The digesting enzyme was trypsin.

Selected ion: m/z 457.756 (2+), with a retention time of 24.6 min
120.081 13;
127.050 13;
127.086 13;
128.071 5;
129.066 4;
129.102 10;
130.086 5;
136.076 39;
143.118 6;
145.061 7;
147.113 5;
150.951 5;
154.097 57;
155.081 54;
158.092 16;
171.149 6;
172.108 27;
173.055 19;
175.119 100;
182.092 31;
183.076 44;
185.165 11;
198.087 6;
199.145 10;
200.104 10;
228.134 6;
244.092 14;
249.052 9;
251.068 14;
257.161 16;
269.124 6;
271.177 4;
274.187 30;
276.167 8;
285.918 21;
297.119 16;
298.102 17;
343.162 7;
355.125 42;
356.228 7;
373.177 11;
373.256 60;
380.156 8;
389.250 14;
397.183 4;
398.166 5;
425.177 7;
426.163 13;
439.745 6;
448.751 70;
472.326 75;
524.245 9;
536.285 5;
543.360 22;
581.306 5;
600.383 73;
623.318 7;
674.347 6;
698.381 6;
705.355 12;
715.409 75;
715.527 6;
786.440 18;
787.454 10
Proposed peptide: QADGAVVVR
Conf.: 99%
Modifications: none
Theoretical neutral mass: 913.4981 Da
Precursor neutral mass: 913.497 Da
Order not fixed by the main ion series: none
What each peak is: y1 175.119, y2 274.187, y3 373.256, y4 472.326, y5 543.360, y6 600.383, y7 715.409, y8 786.440, b2 200.104, y1-NH3 158.092, y2-NH3 257.161, y3-NH3 356.228, y7-NH3 698.381, b2-H2O 182.092, b2-NH3 183.076, b3-H2O 297.119, b3-NH3 298.102, b4-NH3 355.125, b5-H2O 425.177, b5-NH3 426.163, b6-H2O 524.245, b7-H2O 623.318, a2 172.108, precursor-H2O++ 448.751, internal GA 129.066, internal DG-CO 145.061, internal VV-CO 171.149, internal DG 173.055, internal VV 199.145, internal GAV 228.134, internal ADG 244.092, internal DGAV 343.162